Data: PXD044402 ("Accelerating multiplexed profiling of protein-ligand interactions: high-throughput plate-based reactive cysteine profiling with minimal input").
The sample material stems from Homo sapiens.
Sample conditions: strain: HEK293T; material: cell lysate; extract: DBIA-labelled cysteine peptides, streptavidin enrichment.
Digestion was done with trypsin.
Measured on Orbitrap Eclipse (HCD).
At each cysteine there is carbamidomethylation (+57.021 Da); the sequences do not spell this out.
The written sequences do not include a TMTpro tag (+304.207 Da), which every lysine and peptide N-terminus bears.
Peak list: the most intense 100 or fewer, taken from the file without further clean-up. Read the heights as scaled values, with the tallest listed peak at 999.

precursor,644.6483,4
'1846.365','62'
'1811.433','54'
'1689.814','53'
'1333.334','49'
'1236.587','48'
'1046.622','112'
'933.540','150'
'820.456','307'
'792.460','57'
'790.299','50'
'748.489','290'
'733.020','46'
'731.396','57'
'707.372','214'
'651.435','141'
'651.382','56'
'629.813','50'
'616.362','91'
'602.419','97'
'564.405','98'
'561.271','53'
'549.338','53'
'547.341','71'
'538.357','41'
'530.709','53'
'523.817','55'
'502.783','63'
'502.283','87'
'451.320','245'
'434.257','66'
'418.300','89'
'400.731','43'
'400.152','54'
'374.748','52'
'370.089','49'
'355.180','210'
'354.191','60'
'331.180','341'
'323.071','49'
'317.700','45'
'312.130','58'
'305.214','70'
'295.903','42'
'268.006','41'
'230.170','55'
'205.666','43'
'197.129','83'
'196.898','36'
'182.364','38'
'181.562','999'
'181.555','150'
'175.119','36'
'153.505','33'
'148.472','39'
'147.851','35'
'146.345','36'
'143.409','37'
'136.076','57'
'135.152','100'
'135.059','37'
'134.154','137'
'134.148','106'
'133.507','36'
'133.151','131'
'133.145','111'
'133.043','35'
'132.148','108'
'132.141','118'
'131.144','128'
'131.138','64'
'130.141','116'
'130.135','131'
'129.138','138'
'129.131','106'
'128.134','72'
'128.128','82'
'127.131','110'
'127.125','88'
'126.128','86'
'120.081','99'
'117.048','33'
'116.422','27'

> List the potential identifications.
ELCLLLLNQSLLLPSLK (0.99)

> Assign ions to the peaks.
820.456	b4
748.489	y4
451.320	y1
707.372	b3
933.540	b5
651.435	y3
129.138	tag reporter
134.154	tag reporter
130.135	tag reporter
133.151	tag reporter
131.144	tag reporter
132.141	tag reporter
130.141	tag reporter
1046.622	b6
133.145	tag reporter
127.131	tag reporter
132.148	tag reporter
134.148	tag reporter
129.131	tag reporter
135.152	tag reporter
564.405	y2
127.125	tag reporter
126.128	tag reporter
128.128	tag reporter
128.134	tag reporter
547.341	b2
305.214	cleaved tag
434.257	b1
131.138	tag reporter
792.460	a4
374.748	y4(2+)
133.043	C(cam) immonium

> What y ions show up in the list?
y1, y2, y3 and y4.

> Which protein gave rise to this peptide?
NBAS subunit of NRZ tethering complex (NBAS, A2RRP1), residues 2241 to 2257.

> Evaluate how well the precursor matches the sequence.
By calculation the m/z is 644.6493, which means an error of -1.5 ppm.

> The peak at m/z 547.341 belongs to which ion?
At m/z 547.341: b2, corresponding to the first 2 residues (EL), charge 1+.